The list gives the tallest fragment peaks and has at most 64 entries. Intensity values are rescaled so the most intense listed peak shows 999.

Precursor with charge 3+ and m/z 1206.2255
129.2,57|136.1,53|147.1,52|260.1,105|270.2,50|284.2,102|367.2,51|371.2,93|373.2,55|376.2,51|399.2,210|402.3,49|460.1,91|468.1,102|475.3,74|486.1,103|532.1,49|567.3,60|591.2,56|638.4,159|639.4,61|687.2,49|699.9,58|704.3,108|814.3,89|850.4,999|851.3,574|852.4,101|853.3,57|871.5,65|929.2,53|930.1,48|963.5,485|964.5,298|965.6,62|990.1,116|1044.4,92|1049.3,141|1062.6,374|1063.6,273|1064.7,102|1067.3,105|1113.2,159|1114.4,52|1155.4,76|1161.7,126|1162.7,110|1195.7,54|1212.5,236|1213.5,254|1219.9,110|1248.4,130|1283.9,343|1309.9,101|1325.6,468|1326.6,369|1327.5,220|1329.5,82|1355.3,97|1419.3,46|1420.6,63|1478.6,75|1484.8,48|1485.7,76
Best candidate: ATNMMVTHYYLPADDSVNDDDSVVLPDYSQLK
Estimated probability: 0.90
Modifications: none | Theoretical neutral mass: 3615.6385 Da | Cleavages seen: 14 of 31 | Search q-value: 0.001 | Precursor neutral mass: 3615.655 Da | Stretches of unproven order: A1-M4, M5-Y9, P12-D19, P26-D27, S29-Q30
What each peak is:
| m/z | ion |
|---|---|
| 129.2 | y1-H2O |
| 136.1 | immonium Y |
| 147.1 | y1 |
| 260.1 | y2 |
| 371.2 | y3-NH3 |
| 475.3 | y4 |
| 638.4 | y5 |
| 639.4 | y5 13C |
| 850.4 | y7 |
| 851.3 | y7 13C |
| 963.5 | y8 |
| 964.5 | y8 13C |
| 1044.4 | y9-H2O |
| 1049.3 | b9 |
| 1062.6 | y9 |
| 1063.6 | y9 13C |
| 1067.3 | y28^3 |
| 1161.7 | y10 |
| 1162.7 | y10 13C |
| 1212.5 | b10 |
| 1219.9 | b22-H2O^2 or b22-NH3^2 |
| 1248.4 | y11 |
| 1325.6 | b11 |
| 1326.6 | b11 13C |
| 1478.6 | y13 |

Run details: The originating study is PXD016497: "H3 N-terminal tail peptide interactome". Sampled organism(s): Xenopus laevis. Proteins were subjected to digestion with trypsin. Spectra were recorded on Orbitrap Fusion using HCD fragmentation. MS2 resolution: low (0.5 m/z tolerance).